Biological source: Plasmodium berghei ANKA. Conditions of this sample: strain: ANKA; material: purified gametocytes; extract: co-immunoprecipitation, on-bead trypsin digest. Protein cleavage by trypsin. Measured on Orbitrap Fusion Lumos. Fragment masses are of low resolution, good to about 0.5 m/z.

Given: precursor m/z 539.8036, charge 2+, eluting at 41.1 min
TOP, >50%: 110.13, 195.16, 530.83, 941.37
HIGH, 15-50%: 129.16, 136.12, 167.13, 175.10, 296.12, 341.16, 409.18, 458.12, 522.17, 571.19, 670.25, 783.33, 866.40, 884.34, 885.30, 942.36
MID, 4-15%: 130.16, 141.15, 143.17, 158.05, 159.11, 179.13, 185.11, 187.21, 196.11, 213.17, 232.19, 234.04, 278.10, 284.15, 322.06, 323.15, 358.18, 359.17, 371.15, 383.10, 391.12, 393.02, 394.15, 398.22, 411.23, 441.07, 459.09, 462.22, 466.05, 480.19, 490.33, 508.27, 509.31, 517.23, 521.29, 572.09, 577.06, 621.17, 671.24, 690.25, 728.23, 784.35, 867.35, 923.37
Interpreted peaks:
175.10: y1 +R
458.12: y4 +PAD
571.19: y5 +L
670.25: y6 +V
783.33: y7 +L
884.34: y8 +T
941.37: y9 +G
195.16: b2 +HG
296.12: b3 +T
409.18: b4 +L
508.27: b5 +V
621.17: b6 +L
158.05: y1-NH3
441.07: y4-NH3
866.40: y8-H2O
923.37: y9-H2O
278.10: b3-H2O
391.12: b4-H2O
490.33: b5-H2O
167.13: a2
480.19: a5
530.83: parent-H2O 2+
459.09: y4 iso1
572.09: y5 iso1
671.24: y6 iso1
784.35: y7 iso1
867.35: y8-H2O iso1
885.30: y8 iso1
942.36: y9 iso1
Assignment: HGTLVLPADR (confident)
Mods: none; Chemical formula: C47H79N15O14; Monoisotopic mass: 1077.5931 Da; Error: -0.4 ppm; Bond coverage: 7 of 9; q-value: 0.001